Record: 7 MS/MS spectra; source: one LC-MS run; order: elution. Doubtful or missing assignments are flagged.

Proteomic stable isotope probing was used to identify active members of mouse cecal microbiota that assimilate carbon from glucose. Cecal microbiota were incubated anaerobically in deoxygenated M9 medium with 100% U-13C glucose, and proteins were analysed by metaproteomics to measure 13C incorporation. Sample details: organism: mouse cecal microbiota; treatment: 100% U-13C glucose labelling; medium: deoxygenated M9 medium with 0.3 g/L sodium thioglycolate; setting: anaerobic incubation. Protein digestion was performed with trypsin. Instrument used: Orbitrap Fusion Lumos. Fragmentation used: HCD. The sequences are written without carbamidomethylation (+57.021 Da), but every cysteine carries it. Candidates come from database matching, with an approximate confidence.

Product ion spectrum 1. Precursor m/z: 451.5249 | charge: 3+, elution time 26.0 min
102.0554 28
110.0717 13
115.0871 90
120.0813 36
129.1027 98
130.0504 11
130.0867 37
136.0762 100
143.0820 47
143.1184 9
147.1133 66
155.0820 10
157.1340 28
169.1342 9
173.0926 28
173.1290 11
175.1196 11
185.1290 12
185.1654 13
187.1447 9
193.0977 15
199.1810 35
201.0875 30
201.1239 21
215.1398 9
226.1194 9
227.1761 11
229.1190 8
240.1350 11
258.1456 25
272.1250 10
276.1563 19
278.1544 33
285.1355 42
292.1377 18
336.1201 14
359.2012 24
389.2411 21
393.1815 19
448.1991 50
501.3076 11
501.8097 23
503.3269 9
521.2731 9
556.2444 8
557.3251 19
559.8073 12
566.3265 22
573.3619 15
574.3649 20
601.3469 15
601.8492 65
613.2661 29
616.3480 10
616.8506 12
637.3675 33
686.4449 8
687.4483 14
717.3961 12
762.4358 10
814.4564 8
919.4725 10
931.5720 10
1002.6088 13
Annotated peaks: 147.1133 is y1 +K, 278.1544 is y2 +M, 393.1815 is y3 +D, 556.2444 is y4 +Y, 613.2661 is y5 +G, 285.1355 is b2 +FH, 448.1991 is b3 +Y, 129.1027 is y1-H2O, 130.0867 is y1-NH3, 336.1201 is int GYD, 102.0554 is imm(E), 110.0717 is imm(H), 120.0813 is imm(F), 136.0762 is imm(Y)
First choice: FHYYEGYDMK, near certain
Mass error: -1.1 ppm; Cleavages seen: 7 of 9

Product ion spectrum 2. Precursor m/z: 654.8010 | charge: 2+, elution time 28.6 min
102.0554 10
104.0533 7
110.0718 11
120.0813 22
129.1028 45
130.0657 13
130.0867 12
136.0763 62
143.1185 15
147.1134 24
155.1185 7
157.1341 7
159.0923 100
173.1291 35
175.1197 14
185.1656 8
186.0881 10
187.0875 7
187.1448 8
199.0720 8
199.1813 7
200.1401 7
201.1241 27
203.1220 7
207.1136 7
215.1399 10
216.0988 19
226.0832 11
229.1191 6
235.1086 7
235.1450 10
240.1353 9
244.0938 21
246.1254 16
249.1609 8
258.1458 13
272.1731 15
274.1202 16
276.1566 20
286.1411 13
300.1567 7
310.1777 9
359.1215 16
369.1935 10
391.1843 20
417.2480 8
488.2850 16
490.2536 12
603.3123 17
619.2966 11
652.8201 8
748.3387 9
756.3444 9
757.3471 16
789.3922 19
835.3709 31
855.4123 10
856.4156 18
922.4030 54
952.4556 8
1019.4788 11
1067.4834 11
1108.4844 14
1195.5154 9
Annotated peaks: 147.1134 is y1 +K, 276.1566 is y2 +E, 391.1843 is y3 +D, 490.2536 is y4 +V, 619.2966 is y5 +E, 748.3387 is y6 +E, 835.3709 is y7 +S, 922.4030 is y8 +S, 1108.4844 is y9 +W, 1195.5154 is y10 +S, 201.1241 is b2 +LS, 129.1028 is y1-H2O, 130.0867 is y1-NH3, 258.1458 is y2-H2O, 369.1935 is b3-H2O, 173.1291 is a2, 102.0554 is imm(E), 159.0923 is imm(W)
First choice: LSWSSEEVDEK, near certain
Mass error: -0.5 ppm; Cleavages seen: 10 of 10

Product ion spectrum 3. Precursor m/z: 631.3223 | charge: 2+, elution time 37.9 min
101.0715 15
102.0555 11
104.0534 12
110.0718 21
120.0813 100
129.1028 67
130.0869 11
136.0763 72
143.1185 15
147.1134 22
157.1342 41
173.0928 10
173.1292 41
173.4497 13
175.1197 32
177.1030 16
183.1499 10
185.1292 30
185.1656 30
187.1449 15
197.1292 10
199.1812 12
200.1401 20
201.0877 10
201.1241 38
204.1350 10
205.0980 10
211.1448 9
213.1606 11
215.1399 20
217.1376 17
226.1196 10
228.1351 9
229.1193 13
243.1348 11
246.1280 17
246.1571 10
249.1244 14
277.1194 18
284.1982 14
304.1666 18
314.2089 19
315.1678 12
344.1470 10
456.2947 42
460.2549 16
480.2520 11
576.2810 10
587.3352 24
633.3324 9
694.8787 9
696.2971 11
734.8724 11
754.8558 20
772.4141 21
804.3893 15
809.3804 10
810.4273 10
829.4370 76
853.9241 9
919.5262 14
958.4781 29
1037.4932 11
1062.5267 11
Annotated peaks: 175.1197 is y1 +R, 246.1571 is y2 +A, 456.2947 is y4 +PL, 587.3352 is y5 +M, 772.4141 is y7 +GQ, 829.4370 is y8 +G, 958.4781 is y9 +E, 304.1666 is b3 +VGF, 129.1028 is a2, 101.0715 is imm(Q), 102.0555 is imm(E), 104.0534 is imm(M), 120.0813 is imm(F)
First choice: VGFEGGQMPLAR, near certain
Mass error: +1.2 ppm; Cleavages seen: 7 of 11

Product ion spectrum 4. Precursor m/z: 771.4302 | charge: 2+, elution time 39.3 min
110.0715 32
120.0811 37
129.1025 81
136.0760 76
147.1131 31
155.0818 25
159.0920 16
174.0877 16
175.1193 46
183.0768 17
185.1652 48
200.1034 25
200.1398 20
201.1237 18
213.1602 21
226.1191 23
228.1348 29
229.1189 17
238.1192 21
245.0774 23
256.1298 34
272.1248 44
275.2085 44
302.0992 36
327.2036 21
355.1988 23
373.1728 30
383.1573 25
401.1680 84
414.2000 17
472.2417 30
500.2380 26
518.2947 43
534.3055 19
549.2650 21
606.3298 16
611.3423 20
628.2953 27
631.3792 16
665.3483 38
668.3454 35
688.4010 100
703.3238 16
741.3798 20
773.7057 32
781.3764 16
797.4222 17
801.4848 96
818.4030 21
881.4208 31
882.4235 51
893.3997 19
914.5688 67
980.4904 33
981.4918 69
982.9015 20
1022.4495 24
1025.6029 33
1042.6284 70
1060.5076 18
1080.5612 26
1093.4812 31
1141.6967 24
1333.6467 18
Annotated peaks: 147.1131 is y1 +K, 275.2085 is y2 +K, 518.2947 is y5 +GAD, 631.3792 is y6 +L, 688.4010 is y7 +G, 801.4848 is y8 +L, 914.5688 is y9 +I, 1042.6284 is y10 +Q, 1141.6967 is y11 +V, 272.1248 is b3 +VGD, 401.1680 is b4 +E, 500.2380 is b5 +V, 628.2953 is b6 +Q, 741.3798 is b7 +I, 1025.6029 is y10-NH3, 383.1573 is b4-H2O, 129.1025 is a2, 373.1728 is a4, 472.2417 is a5, 228.1348 is int GLG, 302.0992 is int GDE
First choice: VGDEVQILGLGADKK, near certain
Mass error: -0.1 ppm; Cleavages seen: 10 of 14

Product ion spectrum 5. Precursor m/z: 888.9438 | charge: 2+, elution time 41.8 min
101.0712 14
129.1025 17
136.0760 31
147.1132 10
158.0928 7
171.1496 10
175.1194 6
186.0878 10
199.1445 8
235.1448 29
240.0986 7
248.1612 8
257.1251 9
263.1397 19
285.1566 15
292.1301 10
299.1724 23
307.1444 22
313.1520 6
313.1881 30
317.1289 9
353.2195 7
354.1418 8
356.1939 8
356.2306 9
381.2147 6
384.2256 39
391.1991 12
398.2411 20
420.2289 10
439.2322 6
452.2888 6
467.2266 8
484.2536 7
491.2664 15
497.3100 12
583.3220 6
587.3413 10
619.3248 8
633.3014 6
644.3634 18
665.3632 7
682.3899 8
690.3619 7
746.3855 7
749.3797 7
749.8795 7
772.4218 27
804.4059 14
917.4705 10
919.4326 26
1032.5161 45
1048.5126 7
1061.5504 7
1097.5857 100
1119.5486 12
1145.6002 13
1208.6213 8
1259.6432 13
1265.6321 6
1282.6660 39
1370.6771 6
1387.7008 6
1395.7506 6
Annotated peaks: 147.1132 is y1 +K, 1061.5504 is y10, 317.1289 is b3 +GMQ, 129.1025 is y1-H2O, 101.0712 is imm(Q)
First choice: GMQLSQASVQELGTAEK, toss-up
Likely co-fragmented peptide: VYQQNIIDNAQALCK, 2+, precursor 889.45. Ions: 263.1397 is b2, 307.1444 is y2, 391.1991 is b3, 420.2289 is y3, 491.2664 is y4, 619.3248 is y5, 633.3014 is b5, 690.3619 is y6, 746.3855 is b6, 804.4059 is y7, 919.4326 is y8, 1032.5161 is y9, 1145.6002 is y10, 1259.6432 is y11, 1387.7008 is y12

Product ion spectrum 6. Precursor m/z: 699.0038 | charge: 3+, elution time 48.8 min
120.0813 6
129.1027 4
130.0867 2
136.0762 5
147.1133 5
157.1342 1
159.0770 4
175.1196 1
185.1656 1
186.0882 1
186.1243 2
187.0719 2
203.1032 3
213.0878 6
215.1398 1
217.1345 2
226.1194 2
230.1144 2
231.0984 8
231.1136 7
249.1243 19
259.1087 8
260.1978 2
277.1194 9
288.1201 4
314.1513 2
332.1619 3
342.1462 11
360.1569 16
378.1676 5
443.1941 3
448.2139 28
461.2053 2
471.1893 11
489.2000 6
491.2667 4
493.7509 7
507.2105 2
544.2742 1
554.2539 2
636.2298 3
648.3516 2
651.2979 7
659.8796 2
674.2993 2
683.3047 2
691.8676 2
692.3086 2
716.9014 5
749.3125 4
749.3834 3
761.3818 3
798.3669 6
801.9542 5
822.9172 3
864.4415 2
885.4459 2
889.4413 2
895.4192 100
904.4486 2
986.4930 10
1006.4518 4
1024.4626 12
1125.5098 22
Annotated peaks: 147.1133 is y1 +K, 260.1978 is y2 +L, 885.4459 is y7, 648.3516 is y11^2, 691.8676 is y12^2 +S, 749.3834 is y13^2 +D, 822.9172 is y14^2 +F, 904.4486 is y15^2 +Y, 159.0770 is b2 +TG, 288.1201 is b3 +E, 129.1027 is y1-H2O, 130.0867 is y1-NH3, 120.0813 is imm(F), 136.0762 is imm(Y)
First choice: TGEYFDSPVTIGHMHYLK, likely; alternatively TGEYFDSPVITGHMHYLK, long shot

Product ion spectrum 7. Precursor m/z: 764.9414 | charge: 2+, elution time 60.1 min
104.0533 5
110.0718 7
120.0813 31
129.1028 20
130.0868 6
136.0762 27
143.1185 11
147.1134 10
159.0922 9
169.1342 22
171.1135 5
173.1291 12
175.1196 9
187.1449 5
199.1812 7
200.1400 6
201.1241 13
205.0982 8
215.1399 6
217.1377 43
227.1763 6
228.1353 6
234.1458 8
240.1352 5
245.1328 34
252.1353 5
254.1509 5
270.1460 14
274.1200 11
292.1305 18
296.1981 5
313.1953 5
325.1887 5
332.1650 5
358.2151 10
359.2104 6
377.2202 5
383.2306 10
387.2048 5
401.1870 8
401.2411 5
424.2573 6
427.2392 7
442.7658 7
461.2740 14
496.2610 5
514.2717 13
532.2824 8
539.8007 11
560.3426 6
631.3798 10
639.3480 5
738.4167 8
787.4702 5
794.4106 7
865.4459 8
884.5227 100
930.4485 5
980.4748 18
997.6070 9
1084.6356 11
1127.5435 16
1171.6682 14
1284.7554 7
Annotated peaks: 147.1134 is y1 +K, 461.2740 is y4 +SQV, 560.3426 is y5 +V, 631.3798 is y6 +A, 787.4702 is y8 +GV, 884.5227 is y9 +P, 442.7658 is y9^2, 997.6070 is y10 +L, 1084.6356 is y11 +S, 1171.6682 is y12 +S, 1284.7554 is y13 +L, 245.1328 is b2 +IM, 358.2151 is b3 +L, 532.2824 is b5 +SS, 129.1028 is y1-H2O, 130.0868 is y1-NH3, 427.2392 is b4-H2O, 514.2717 is b5-H2O, 217.1377 is a2, 143.1185 is int VA-CO, 171.1135 is int VA, 173.1291 is int LS-CO, 200.1400 is int QV-CO, 201.1241 is int LS, 228.1353 is int QV, 254.1509 is int PGV, 325.1887 is int PGVA, 332.1650 is int MLS, 401.2411 is int LSSL, 424.2573 is int PGVAV, 104.0533 is imm(M)
First choice: IMLSSLPGVAVSQVK, near certain
Mass error: -0.8 ppm; Cleavages seen: 10 of 14